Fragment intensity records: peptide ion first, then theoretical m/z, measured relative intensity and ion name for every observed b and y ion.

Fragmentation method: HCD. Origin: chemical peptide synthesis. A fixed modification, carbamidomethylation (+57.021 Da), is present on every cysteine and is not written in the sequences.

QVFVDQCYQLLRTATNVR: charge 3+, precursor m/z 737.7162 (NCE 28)
175.119 -> 6 "y1"
228.134 -> 16 "b2"
375.203 -> 8 "b3"
409.236 -> 3 "y7++"
465.778 -> 3 "y8++"
522.320 -> 4 "y9++"
586.349 -> 3 "y10++"
589.298 -> 5 "b5"
661.363 -> 3 "y6"
667.881 -> 10 "y11++"
747.896 -> 22 "y12++"
811.925 -> 43 "y13++"
861.935 -> 2 "b14++"
869.439 -> 87 "y14++"
918.973 -> 41 "y15++"
992.507 -> 100 "y16++"
1042.041 -> 5 "y17++"

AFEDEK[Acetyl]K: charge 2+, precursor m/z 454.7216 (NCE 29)
147.113 -> 5 "y1"
219.113 -> 27 "b2"
317.218 -> 28 "y2"
348.155 -> 1 "b3"
419.203 -> 11 "y6++"
446.261 -> 12 "y3"
561.288 -> 43 "y4"
690.330 -> 100 "y5"
837.399 -> 12 "y6"

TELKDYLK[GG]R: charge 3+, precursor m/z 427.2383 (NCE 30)
175.119 -> 23 "y1"
231.098 -> 52 "b2"
265.674 -> 2 "y3++"
344.182 -> 4 "b3"
417.257 -> 57 "y2"
468.767 -> 55 "y6++"
472.277 -> 2 "b4"
525.309 -> 54 "y7++"
530.341 -> 27 "y3"
587.304 -> 9 "b5"
589.830 -> 15 "y8++"
693.404 -> 33 "y4"
750.367 -> 14 "b6"
808.431 -> 100 "y5"
863.451 -> 3 "b7"
936.526 -> 15 "y6"

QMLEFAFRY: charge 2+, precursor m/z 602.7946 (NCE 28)
182.081 -> 7 "y1"
260.106 -> 21 "b2"
338.182 -> 13 "y2"
352.182 -> 1 "y5++"
373.190 -> 11 "b3"
473.245 -> 3 "y7++"
485.251 -> 17 "y3"
502.233 -> 3 "b4"
512.258 -> 13 "b8++"
556.288 -> 57 "y4"
703.356 -> 100 "y5"
832.399 -> 72 "y6"
945.483 -> 82 "y7"
1076.523 -> 9 "y8"

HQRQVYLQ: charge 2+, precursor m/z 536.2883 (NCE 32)
147.076 -> 51 "y1"
260.160 -> 18 "y2"
266.125 -> 8 "b2"
275.646 -> 7 "b4++"
325.180 -> 48 "b5++"
406.712 -> 100 "b6++"
422.226 -> 4 "b3"
423.224 -> 3 "y3"
463.254 -> 44 "b7++"
522.292 -> 3 "y4"
550.284 -> 8 "b4"
649.353 -> 29 "b5"
650.351 -> 8 "y5"
806.452 -> 20 "y6"
812.416 -> 48 "b6"
925.500 -> 33 "b7"
934.510 -> 31 "y7"

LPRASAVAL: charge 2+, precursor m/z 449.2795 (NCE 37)
132.102 -> 84 "y1"
203.139 -> 41 "y2"
211.144 -> 1 "b2"
367.245 -> 7 "b3"
438.282 -> 2 "b4"
525.314 -> 10 "b5"
596.352 -> 100 "b6"
695.420 -> 58 "b7"
766.457 -> 16 "b8"
784.468 -> 4 "y8"

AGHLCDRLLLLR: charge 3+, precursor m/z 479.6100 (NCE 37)
129.066 -> 3 "b2"
175.119 -> 28 "y1"
266.125 -> 17 "b3"
288.203 -> 5 "y2"
379.209 -> 2 "b4"
392.282 -> 21 "y6++"
401.287 -> 10 "y3"
405.687 -> 2 "b7++"
449.795 -> 5 "y7++"
462.229 -> 2 "b8++"
514.371 -> 12 "y4"
518.771 -> 2 "b9++"
529.811 -> 41 "y8++"
586.353 -> 100 "y9++"
627.455 -> 10 "y5"
654.882 -> 9 "y10++"
683.393 -> 8 "y11++"